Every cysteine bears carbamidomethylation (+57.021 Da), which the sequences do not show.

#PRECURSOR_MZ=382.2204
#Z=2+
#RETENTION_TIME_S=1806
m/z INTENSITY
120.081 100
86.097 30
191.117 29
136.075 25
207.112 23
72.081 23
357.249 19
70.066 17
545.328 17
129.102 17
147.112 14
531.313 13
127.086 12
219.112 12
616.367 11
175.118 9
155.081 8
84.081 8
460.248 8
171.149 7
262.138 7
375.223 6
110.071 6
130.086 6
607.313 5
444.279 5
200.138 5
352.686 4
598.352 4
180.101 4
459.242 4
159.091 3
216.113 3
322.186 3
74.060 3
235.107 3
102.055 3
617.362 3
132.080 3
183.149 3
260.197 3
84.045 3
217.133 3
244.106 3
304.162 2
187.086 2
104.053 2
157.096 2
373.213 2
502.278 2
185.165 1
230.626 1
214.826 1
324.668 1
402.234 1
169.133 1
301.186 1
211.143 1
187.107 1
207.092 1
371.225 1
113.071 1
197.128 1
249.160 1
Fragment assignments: 147.112 (y1 +K), 260.197 (y2 +L), 357.249 (y3 +P), 444.279 (y4 +S), 545.328 (y5 +T), 616.367 (y6 +A), 219.112 (b2 +FA), 129.102 (y1-H2O), 130.086 (y1-NH3), 598.352 (y6-H2O), 191.117 (a2), 373.213 (p-H2O²⁺), 183.149 (internal PL-CO), 211.143 (internal PL), 70.066 (P immonium), 74.060 (T immonium), 84.081 (K-NH3 immonium), 86.097 (L/I immonium), 120.081 (F immonium)
Candidate: FATSPLK (prob. 0.99)
Modifications: none
Molecular formula: C36H58N8O10
Calculated mass: 762.4276 Da
Backbone bonds with an ion: 6 of 6
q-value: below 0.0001

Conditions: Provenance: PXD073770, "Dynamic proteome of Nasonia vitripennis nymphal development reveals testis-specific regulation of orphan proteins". The sample under study is from Nasonia vitripennis. The protein sample was treated with trypsin for digestion. Run on Q Exactive HF.